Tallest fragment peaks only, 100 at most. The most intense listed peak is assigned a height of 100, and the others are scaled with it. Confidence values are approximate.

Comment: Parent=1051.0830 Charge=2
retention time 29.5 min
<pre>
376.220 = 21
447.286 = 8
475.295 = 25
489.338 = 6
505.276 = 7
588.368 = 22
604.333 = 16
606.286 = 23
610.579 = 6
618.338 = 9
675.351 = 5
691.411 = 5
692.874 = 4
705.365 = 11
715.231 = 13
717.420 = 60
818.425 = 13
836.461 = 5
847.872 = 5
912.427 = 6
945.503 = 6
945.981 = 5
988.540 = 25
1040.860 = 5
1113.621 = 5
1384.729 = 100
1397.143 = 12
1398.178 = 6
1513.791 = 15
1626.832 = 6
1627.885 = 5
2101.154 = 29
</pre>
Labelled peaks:
b3: 376.22
b4: 475.30
b5: 588.37
y5: 606.29
y13++: 692.87
y6: 705.37
b6: 717.42
y7: 818.43
y9: 988.54
b10: 1113.62
y13: 1384.73
y14: 1513.79
precursor: 2101.15
Best hit: VLYVLEPDALGLLVSQSER 0.90
Mods: none
Precursor error: +2.3 ppm
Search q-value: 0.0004
Protein: Glucanase (P43SY_000815, A0AAD5Q545)
Position in protein: 133-151
Order taken from the database: V1-Y3, P7-L10, G11-L12, S15-R19

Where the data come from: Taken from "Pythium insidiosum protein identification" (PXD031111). The sample analysed here came from Pythium sp. PV So7. Recorded for this sample: strain: Pi-S; material: cell-free culture filtrate; medium: Sabouraud dextrose broth; time: 7 days; treatment: 37 °C (body temperature). Peptides were generated by digestion with trypsin. MS/MS acquired on Bruker Daltonics micrOTOF series.